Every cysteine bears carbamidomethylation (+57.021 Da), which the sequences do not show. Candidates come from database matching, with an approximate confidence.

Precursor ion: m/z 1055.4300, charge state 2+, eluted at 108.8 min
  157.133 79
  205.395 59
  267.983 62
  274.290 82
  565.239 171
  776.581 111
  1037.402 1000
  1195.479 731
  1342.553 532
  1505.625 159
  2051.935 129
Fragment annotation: 565.239: y4, 1037.402: y8, 1195.479: y10, 1342.553: y11, 1505.625: y12, 157.133: a2
Potential peptides: {"AISSDMYFGTPEMDCETR": "90%"}
Monoisotopic mass: 2108.8489 Da | Cleavages seen: 5 of 17 | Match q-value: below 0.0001 | From protein: Uncharacterized protein F07F6.4 (F07F6.4, Q09531) | Residues the ladder does not order: A1-M6, G9-T10, P11-D14, C15-R18

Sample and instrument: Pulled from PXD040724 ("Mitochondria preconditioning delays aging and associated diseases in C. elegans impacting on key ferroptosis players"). Derived from Caenorhabditis elegans. Recorded for this sample: material: whole worms; extract: tryptic digest of worm lysate. The enzyme used for digestion was trypsin. Instrument | Q Exactive.